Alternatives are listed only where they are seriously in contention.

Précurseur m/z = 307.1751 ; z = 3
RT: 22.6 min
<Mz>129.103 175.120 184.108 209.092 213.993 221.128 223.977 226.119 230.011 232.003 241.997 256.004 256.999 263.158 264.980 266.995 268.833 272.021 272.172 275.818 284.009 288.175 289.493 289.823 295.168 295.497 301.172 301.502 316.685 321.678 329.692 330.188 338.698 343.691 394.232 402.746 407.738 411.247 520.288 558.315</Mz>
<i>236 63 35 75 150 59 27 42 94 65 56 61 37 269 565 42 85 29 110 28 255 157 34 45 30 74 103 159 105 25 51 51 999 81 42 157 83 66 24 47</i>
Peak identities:
175.120 → y1
272.172 → y2
288.175 → y4^2+
338.698 → y5^2+
402.746 → y6^2+
268.833 → y6^3+
411.247 → y3-NH3
558.315 → y4-NH3
329.692 → y5-H2O^2+
330.188 → y5-NH3^2+
394.232 → y6-NH3^2+
226.119 → b2-H2O
301.172 → parent-H2O^3+
301.502 → parent-NH3^3+
Rank 1: DKTFRPR (confident)
PTMs: none
Formula: C40H66N14O11
Mass error: -0.1 ppm
Intensity explained: 45%
Bonds covered: 5 of 6
Protein match: MOB kinase activator 3C (MOB3C, Q70IA8)
Protein positions: 12-18
Observed mass: 918.503 Da

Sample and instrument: The biological material was derived from Homo sapiens. Proteolysis was carried out with trypsin. Peptide fragmentation: HCD.